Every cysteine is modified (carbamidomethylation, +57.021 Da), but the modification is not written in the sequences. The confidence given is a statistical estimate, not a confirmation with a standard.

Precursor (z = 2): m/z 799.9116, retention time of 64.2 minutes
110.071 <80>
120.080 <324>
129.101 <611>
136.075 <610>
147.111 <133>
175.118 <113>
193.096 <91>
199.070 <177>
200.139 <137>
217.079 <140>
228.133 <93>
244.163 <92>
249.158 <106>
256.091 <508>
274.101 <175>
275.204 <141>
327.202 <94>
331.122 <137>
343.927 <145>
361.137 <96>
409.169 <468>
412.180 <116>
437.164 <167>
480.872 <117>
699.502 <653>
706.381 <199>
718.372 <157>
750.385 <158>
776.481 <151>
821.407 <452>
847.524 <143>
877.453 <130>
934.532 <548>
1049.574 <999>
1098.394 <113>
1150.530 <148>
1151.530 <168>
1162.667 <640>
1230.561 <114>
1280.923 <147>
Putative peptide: DTGYIDSASTTVIKK
Confidence: 90%
Elemental formula: C69H115N17O26; Calculated monoisotopic mass: 1597.8199 Da; Precursor mass error: -7.0 ppm; Intensity explained: 52%; Source protein: E3 ubiquitin-protein ligase (MEDL_45704, A0A8S3TH29); Location: 57-71; Organism: Mytilus edulis; Observed mass: 1597.809 Da
Fragment matches: 1049.574 y10 | 1162.667 y11 | 129.101 y1-H2O | 136.075 imm(Y) | 256.091 b3-H2O | 409.169 a4 | 199.070 b2-H2O | 274.101 b3 | 437.164 b4 | 776.481 y7 | 847.524 y8 | 275.204 y2 | 217.079 b2 | 147.111 y1

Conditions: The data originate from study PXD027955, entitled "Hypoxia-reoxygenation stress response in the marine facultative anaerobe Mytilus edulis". The sample derives from Mytilus edulis. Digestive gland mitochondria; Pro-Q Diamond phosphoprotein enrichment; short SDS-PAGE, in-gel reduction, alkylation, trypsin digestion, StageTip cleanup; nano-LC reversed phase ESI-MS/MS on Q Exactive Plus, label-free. Recorded for this sample: material: digestive gland mitochondria; extract: phosphoprotein enrichment; treatment: normoxic control. Enzymatic digestion was performed using trypsin.